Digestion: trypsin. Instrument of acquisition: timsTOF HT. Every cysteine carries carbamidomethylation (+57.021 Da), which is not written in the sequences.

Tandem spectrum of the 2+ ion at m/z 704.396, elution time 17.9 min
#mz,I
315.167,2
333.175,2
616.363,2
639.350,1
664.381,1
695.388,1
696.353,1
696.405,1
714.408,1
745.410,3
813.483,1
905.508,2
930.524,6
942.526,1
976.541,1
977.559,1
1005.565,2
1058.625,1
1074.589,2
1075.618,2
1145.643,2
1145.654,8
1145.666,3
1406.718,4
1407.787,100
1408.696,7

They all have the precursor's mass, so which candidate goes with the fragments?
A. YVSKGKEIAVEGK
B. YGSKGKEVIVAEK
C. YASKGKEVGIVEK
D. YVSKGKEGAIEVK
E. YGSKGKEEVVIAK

A fits best.

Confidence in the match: 0.99
Fragment matches: {"y3-H2O": 315.167, "y3": 333.175, "y6": 616.363, "precursor-H2O++": 695.388, "y7": 745.410, "b8": 905.508, "y9": 930.524, "b9": 976.541, "y10": 1058.625, "b10": 1075.618, "y11": 1145.654, "precursor": 1407.787}